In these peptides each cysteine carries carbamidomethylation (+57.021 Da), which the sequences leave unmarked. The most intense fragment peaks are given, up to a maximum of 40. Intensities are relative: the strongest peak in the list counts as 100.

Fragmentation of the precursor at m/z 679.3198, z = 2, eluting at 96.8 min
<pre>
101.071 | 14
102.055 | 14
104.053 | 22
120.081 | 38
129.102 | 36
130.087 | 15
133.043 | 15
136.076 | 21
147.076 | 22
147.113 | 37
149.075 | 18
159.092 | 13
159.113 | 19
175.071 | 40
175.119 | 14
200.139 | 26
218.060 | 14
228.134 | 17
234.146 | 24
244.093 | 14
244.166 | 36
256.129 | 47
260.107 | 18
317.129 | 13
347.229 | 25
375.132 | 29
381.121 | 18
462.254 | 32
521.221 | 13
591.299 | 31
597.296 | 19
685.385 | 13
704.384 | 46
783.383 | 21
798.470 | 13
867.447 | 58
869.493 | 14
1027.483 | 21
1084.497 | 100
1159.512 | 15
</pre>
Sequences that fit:
1. SSVGCYLEDLSK - 0.99
PTMs: only the fixed ones; Theoretical neutral mass: 1356.6231 Da; Mass error: +1.4 ppm; Backbone bonds with an ion: 10 of 11; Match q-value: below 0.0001; Source protein: Outer dense fiber protein 3-like protein 2 (DPMN_111675, A0A9D4KEA7); Location: 162-173; Measured neutral mass: 1356.625 Da
Matched peaks: 102.06 [Imm-E]; 129.10 [y1-H2O]; 130.09 [y1-NH3]; 133.04 [Imm-C(cam)]; 136.08 [Imm-Y]; 147.08 [a2]; 147.11 [y1]; 175.07 [b2]; 218.06 [internal GC]; 234.15 [y2]; 256.13 [b3-H2O]; 317.13 [internal VGC]; 347.23 [y3]; 381.12 [internal GCY]; 462.25 [y4]; 521.22 [internal YLED]; 591.30 [y5]; 704.38 [y6]; 867.45 [y7]; 1027.48 [y8]; 1084.50 [y9]

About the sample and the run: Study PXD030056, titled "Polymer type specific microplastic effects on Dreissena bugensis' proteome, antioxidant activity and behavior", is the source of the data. The material is from Dreissena rostriformis bugensis. Experimental condition: material: digestive gland. For digestion, trypsin was used. Instrument | Q Exactive HF-X.